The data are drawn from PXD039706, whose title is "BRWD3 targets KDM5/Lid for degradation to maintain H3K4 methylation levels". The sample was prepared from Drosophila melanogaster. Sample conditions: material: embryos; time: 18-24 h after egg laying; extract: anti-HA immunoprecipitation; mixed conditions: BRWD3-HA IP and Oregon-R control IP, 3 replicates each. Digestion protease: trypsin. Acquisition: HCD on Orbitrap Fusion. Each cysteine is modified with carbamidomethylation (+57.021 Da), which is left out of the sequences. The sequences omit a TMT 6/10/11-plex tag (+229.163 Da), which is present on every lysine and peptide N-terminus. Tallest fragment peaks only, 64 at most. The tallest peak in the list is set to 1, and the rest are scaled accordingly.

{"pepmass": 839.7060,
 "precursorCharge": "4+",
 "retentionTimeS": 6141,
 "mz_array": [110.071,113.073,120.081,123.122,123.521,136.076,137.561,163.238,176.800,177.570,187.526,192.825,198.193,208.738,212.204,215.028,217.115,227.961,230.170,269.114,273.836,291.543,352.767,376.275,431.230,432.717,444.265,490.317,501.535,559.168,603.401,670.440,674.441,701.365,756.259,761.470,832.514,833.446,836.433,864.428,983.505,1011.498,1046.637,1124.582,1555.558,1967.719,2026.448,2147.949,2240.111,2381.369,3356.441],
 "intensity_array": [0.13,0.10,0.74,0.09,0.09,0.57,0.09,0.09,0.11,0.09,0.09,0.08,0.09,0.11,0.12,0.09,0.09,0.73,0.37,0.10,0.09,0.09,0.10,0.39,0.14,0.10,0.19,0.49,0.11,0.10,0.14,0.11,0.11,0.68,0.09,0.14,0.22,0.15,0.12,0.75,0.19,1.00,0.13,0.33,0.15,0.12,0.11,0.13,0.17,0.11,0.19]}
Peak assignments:
* 376.275 = y1
* 490.317 = y2
* 603.401 = y3
* 674.441 = y4
* 761.470 = y5
* 832.514 = y6
* 1046.637 = y8
* 444.265 = b2
* 701.365 = b4
* 864.428 = b5
* 1011.498 = b6
* 1124.582 = b7
* 836.433 = a5
* 983.505 = a6
* 431.230 = PYGL internal
* 110.071 = immonium H
* 120.081 = immonium F
* 136.076 = immonium Y
* 230.170 = cleaved tag
Interpretation: VDQEYFLVNPYGLLYHEITASALNK
Reliability: 99%
Calculated monoisotopic mass: 3354.7906 Da
Cleavages seen: 12 of 24
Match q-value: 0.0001
From protein: Protein hu-li tai shao (hts, Q02645)
Protein positions: 149-173
Taxon: Drosophila melanogaster
Stretches of unproven order: V1-D2, Q3-E4, V8-E17, I18-T19